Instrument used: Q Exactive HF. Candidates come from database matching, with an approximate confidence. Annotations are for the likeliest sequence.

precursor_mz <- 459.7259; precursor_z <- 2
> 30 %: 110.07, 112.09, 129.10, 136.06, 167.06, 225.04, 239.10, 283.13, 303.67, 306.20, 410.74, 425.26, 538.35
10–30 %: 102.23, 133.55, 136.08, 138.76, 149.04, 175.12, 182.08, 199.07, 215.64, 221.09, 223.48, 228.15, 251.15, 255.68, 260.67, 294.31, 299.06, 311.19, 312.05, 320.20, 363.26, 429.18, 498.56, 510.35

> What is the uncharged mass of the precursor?
917.437 Da, the result of (m/z minus 1.00728) times 2.

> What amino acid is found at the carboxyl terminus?
It is tyrosine (Y).

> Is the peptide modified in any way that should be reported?
Yes, list phosphorylation on S3.

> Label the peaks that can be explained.
182.08	y1 +Y
283.13	y2 +T
228.15	b2 +RA
425.26	b4-98
538.35	b5-98
320.20	b6-98^2
410.74	p-98^2
112.09	Imm-R-17
136.08	Imm-Y

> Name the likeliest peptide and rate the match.
RAS[Phospho]KLTY
Probability: 90%
Other possibilities: RASKLT[Phospho]Y, 5%
Positional isomers that this scan does not fully resolve.

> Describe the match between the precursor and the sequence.
A theoretical m/z of 459.7259 puts the error at +0.1 ppm.

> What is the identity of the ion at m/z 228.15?
The peak at m/z 228.15 is the ion b2, which here means the first 2 residues (RA), charge 1+.